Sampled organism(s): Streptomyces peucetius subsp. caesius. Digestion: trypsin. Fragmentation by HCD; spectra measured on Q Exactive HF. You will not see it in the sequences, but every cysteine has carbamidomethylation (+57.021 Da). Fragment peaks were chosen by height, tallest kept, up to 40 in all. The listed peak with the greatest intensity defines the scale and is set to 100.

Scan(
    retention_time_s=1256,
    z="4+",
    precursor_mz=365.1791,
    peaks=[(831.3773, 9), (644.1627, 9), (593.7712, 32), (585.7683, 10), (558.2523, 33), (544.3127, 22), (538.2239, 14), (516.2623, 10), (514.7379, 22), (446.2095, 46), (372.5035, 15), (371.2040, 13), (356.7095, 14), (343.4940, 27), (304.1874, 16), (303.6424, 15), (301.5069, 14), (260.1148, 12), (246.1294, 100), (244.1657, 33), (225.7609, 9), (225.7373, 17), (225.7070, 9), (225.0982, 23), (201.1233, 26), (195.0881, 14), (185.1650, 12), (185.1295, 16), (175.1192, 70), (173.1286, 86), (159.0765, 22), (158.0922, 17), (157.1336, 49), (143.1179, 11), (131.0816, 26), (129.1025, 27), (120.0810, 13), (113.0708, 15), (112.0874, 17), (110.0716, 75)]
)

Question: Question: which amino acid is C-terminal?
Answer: Residue: arginine (R).

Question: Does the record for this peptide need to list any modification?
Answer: No, none.

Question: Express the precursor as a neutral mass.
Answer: Taking the proton mass 1.00728 off the m/z and then multiplying by 4 gives 1456.687 Da.

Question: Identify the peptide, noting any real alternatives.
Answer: ASLASHGLDDCRR (99%)

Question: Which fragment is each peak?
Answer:
* 110.0716 = H immonium
* 112.0874 = R-NH3 immonium
* 131.0816 = a2
* 157.1336 = internal LA-CO
* 158.0922 = y1-NH3
* 159.0765 = b2
* 173.1286 = internal SL-CO
* 175.1192 = y1
* 185.1295 = internal LA
* 195.0881 = internal HG
* 201.1233 = internal SL
* 225.0982 = internal SH
* 244.1657 = a3
* 246.1294 = y3^2+
* 303.6424 = y4^2+
* 343.4940 = y8^3+
* 372.5035 = y9^3+
* 446.2095 = y7^2+
* 514.7379 = y8^2+
* 558.2523 = y9^2+
* 593.7712 = y10^2+

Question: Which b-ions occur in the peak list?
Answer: b2.